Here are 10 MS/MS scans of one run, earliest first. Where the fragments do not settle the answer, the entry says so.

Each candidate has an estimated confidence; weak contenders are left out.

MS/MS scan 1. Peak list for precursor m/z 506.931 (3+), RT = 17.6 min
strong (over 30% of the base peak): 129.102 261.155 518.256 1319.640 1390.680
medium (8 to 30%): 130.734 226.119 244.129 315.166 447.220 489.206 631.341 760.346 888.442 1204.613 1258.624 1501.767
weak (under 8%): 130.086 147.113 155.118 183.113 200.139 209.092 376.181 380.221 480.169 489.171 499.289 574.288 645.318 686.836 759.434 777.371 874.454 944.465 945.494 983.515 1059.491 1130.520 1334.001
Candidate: not identified

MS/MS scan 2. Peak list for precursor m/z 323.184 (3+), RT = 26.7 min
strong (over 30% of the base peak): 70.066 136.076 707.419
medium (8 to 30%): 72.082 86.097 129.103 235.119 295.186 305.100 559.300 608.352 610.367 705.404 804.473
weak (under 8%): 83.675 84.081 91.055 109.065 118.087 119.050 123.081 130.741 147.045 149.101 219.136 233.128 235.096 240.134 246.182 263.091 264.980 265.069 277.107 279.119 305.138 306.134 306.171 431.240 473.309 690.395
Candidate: YPPHVQKV, probability 0.99
Bond coverage: 6 of 7
Peak annotations: immonium Y 136.076; immonium P 70.066; y6 707.419; y7 804.473; immonium V 72.082; y5 610.367; internal PPHVQ 559.300; internal PH 235.119; immonium K-NH3 84.081; y6-NH3 690.395; y4 473.309; y2 246.182; internal PPHV 431.240; y1 118.087; a2 233.128

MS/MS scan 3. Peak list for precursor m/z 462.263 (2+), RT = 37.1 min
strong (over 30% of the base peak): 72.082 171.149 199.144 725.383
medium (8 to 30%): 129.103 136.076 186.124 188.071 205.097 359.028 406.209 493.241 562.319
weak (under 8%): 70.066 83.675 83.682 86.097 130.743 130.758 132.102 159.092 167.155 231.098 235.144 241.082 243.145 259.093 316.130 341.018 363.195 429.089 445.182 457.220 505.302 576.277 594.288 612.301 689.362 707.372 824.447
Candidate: VVYGGKSTI, probability 0.95
Bond coverage: 5 of 8
Peak annotations: a2 171.149; immonium V 72.082; y7 725.383; b2 199.144; y6 562.319; immonium Y 136.076; internal GK 186.124; internal YGGK 406.209; internal GGK 243.145; y5 505.302; immonium L/I 86.097; y7^2 363.195; y1 132.102; y8 824.447; y7-H2O 707.372

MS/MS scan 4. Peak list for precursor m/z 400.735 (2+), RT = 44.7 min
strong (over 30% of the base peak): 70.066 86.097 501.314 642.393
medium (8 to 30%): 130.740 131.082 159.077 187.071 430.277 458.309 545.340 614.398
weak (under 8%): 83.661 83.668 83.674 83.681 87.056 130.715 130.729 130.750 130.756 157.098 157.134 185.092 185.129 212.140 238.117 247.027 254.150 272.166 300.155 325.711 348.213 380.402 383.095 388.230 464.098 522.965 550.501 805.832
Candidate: no confident match

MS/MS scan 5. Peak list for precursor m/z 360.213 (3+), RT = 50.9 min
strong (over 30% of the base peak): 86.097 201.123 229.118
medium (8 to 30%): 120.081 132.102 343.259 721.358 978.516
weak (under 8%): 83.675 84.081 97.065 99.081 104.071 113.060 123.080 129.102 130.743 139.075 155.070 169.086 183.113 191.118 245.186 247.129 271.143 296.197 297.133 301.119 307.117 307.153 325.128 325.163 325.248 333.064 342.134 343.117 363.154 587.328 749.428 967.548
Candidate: no reliable match

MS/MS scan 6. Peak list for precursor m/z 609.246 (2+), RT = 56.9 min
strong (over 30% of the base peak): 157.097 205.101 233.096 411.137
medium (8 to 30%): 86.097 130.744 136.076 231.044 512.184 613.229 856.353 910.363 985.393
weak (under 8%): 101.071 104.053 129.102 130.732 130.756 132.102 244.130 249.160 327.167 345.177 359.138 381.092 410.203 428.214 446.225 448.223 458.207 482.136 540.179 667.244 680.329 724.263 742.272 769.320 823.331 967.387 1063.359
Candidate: unidentified

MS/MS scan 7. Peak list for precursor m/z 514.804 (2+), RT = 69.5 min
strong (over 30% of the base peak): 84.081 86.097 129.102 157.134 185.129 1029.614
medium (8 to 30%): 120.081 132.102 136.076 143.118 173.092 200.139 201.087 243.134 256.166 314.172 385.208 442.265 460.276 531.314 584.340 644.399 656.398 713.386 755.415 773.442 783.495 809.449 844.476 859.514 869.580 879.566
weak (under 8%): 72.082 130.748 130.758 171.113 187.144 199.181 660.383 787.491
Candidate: unassigned

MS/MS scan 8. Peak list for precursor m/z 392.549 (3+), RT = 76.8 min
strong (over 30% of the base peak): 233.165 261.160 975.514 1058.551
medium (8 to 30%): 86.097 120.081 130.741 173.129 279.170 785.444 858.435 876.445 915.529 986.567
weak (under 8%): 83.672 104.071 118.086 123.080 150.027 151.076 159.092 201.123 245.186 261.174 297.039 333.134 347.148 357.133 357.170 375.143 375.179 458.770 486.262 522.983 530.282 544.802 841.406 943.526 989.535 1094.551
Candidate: not identified

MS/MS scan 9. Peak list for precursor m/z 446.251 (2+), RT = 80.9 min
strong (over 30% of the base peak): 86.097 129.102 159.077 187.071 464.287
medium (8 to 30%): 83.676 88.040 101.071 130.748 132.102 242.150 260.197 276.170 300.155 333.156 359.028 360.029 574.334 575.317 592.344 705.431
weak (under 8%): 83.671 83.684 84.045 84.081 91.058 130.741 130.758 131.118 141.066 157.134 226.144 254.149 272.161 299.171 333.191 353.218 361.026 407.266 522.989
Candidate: DALQGFKI, probability 0.98
Bond coverage: 6 of 7
Peak annotations: immonium L/I 86.097; a2 159.077; b2 187.071; y4 464.287; y2 260.197; y5-NH3 575.317; y5 592.344; y6 705.431; internal LQ 242.150; internal FK 276.170; y1 132.102; a1 88.040; b3 300.155; internal QGF 333.156; immonium Q 101.071; y6^2 353.218; immonium K-NH3 84.081; internal GFK 333.191; internal LQG 299.171; a3 272.161; y3 407.266; immonium Q-NH3 84.045

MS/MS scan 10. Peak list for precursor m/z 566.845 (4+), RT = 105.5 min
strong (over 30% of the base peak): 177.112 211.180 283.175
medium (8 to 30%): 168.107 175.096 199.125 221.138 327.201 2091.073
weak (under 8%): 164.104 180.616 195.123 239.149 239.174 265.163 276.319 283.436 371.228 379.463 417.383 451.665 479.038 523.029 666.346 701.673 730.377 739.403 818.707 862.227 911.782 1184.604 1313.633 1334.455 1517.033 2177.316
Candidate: unknown

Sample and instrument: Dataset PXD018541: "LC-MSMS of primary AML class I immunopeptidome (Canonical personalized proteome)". Source organism: Homo sapiens. About 98 million thawed leukemic blasts were snap-frozen. MHC class I peptides were immunopurified and analysed by label-free LC-MS/MS on a Q Exactive HF, mostly in two technical replicates per sample. The peptides were not produced by a protease digestion step. The experiment used Q Exactive HF as its mass spectrometer.